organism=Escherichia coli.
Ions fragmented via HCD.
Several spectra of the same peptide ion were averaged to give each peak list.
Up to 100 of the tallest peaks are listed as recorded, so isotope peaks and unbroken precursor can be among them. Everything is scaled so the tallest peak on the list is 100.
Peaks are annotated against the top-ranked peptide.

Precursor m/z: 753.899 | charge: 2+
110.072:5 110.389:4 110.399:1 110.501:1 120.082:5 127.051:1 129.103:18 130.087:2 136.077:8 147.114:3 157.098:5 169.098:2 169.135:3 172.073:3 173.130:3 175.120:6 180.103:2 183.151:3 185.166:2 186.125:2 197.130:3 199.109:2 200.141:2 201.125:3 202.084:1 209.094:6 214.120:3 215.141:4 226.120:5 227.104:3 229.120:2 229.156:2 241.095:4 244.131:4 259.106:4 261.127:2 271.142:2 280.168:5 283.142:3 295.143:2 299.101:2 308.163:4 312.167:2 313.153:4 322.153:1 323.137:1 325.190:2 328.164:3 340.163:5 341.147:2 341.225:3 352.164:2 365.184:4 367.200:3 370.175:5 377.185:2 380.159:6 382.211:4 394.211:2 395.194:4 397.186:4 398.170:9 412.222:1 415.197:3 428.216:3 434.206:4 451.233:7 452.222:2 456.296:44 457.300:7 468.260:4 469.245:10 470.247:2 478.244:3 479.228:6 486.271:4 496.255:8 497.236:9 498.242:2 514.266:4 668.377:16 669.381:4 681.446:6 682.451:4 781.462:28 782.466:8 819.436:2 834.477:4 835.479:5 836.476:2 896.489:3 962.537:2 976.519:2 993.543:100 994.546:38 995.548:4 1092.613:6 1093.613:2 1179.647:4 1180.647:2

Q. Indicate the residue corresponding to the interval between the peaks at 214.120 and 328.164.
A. A gap of 114.044 fits asparagine (N), residue mass 114.043.

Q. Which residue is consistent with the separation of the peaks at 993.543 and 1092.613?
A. It works out to 99.070, which fits valine (V) (residue mass 99.068).

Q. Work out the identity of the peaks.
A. 175.120 -> y(1); 456.296 -> y(4); 668.377 -> y(6); 781.462 -> y(7); 896.489 -> y(8); 993.543 -> y(9); 1092.613 -> y(10); 1179.647 -> y(11); 157.098 -> b(2); 214.120 -> b(3); 328.164 -> b(4); 415.197 -> b(5); 514.266 -> b(6); 976.519 -> y(9)-NH3; 397.186 -> b(5)-H2O; 398.170 -> b(5)-NH3; 496.255 -> b(6)-H2O; 497.236 -> b(6)-NH3; 129.103 -> a(2); 186.125 -> a(3); 486.271 -> a(6); 169.135 -> int VP-CO; 172.073 -> int GN; 197.130 -> int VP; 201.125 -> int DI-CO; 202.084 -> int NS; 229.120 -> int DI; 241.095 -> int GNS-H2O; 259.106 -> int GNS; 271.142 -> int VGN; 457.300 -> y(4) M+1; 498.242 -> b(6)-NH3 M+1; 669.381 -> y(6) M+1; 782.466 -> y(7) M+1; 994.546 -> y(9) M+1; 995.548 -> y(9) M+2; 1093.613 -> y(10) M+1; 1180.647 -> y(11) M+1

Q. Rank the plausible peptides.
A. GVGNSVPDIPDPIAR (very high, 99%)

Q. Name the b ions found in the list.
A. b2, b3, b4, b5 and b6.

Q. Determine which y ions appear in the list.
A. y1, y4, y6, y7, y8, y9, y10 and y11.